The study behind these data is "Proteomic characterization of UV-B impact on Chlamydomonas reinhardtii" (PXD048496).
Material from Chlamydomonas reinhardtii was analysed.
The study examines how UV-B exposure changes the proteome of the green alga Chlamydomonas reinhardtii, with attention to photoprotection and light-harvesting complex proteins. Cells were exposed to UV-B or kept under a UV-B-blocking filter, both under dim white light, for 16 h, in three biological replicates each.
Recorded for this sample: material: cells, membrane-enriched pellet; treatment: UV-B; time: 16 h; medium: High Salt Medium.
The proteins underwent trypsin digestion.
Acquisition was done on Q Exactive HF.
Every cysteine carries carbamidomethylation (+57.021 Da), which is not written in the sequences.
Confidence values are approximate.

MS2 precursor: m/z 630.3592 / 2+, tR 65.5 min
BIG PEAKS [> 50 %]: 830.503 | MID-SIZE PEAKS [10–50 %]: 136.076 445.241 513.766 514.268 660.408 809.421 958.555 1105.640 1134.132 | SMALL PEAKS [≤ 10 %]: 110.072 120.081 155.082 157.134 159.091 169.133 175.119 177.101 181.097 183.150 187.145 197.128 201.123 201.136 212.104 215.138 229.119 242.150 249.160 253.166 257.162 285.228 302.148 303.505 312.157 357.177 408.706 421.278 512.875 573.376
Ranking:
1. GPFQGLSATLLR: secure
Modifications: none
Elemental formula: C57H94N16O16
Precursor mass error: +0.4 ppm
Intensity explained: 56%
Bonds covered: 6 of 11
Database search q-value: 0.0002
Source protein: Mitochondrial carrier protein (CHLRE_06g295400v5, A0A2K3DQJ3)
Species: Chlamydomonas reinhardtii
Neutral mass: 1258.704 Da
Peak labels: 175.119 = y1 +R, 573.376 = y5, 660.408 = y6 +S, 830.503 = y8 +GL, 958.555 = y9 +Q, 1105.640 = y10 +F, 155.082 = b2 +GP, 302.148 = b3 +F, 187.145 = TL-CO internal, 197.128 = TL-H2O internal, 201.123 = LS internal, 215.138 = TL internal, 120.081 = imm(F)